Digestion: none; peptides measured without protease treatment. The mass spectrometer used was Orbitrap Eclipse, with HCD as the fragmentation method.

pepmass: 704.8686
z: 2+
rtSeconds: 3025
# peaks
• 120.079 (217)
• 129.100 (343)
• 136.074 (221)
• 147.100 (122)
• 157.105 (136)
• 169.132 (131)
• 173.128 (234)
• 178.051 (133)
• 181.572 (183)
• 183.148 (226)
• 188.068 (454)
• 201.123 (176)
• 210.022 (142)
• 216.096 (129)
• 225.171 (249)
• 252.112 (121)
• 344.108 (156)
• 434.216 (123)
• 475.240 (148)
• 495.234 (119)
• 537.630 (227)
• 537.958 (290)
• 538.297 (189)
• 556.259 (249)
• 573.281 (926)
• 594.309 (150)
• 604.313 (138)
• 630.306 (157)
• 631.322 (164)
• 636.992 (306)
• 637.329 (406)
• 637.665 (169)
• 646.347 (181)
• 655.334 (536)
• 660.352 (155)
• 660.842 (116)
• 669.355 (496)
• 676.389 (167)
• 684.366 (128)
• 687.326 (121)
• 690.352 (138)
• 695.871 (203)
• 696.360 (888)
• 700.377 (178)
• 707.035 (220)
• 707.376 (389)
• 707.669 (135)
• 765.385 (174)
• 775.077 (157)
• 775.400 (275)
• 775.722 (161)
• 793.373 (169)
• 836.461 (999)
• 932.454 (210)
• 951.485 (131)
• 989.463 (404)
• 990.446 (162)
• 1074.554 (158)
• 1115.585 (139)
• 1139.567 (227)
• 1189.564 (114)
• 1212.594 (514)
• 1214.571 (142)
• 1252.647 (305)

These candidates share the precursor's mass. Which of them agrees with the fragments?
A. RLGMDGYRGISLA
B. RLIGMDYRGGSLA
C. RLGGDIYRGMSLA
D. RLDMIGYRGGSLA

A

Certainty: 0.99
Ion assignments: 136.07 is immonium Y; 434.22 is int GYRG; 475.24 is b8(2+); 495.23 is b9-NH3(2+); 556.26 is b5-NH3; 573.28 is b5; 630.31 is b6; 660.35 is b12(2+); 695.87 is p-H2O(2+); 696.36 is p-NH3(2+); 793.37 is b7; 836.46 is y8; 932.45 is b8-NH3; 951.49 is y9; 989.46 is b9-NH3; 1139.57 is y11; 1189.56 is b11-NH3; 1252.65 is y12